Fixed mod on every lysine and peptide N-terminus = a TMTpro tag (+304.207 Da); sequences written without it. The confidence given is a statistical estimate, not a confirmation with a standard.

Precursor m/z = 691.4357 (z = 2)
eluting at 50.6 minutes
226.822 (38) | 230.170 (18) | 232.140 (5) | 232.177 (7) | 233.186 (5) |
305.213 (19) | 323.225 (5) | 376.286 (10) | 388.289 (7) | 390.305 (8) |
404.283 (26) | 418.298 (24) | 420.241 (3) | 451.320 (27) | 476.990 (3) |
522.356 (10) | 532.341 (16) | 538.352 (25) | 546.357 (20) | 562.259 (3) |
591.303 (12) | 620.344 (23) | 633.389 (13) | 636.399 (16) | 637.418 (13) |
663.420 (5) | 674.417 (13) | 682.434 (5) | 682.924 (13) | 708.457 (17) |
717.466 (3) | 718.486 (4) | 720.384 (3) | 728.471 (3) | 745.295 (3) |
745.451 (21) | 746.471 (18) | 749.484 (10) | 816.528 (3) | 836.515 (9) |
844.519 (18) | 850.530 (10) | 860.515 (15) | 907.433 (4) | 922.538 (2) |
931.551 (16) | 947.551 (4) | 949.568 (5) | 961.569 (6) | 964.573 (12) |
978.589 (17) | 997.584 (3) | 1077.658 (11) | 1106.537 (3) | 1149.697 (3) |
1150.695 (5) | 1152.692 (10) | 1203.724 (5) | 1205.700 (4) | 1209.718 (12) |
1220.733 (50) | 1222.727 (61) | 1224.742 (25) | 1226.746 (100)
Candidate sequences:
* LQQAVSK [99%]
Error: -1.3 ppm | Matched intensity: 30% | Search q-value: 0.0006 | Observed mass: 1380.857 Da | Stretches of unproven order: none
Peak assignments:
305.213: whole tag
390.305: a1
418.298: b1
451.320: y1
538.352: y2
546.357: b2
637.418: y3
674.417: b3
682.434: precursor-H2O^2
682.924: precursor-NH3^2
708.457: y4
745.451: b4
816.528: a5
836.515: y5
844.519: b5
931.551: b6
947.551: y6-NH3
964.573: y6

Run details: The protease here was trypsin. Acquired on Orbitrap Fusion Lumos.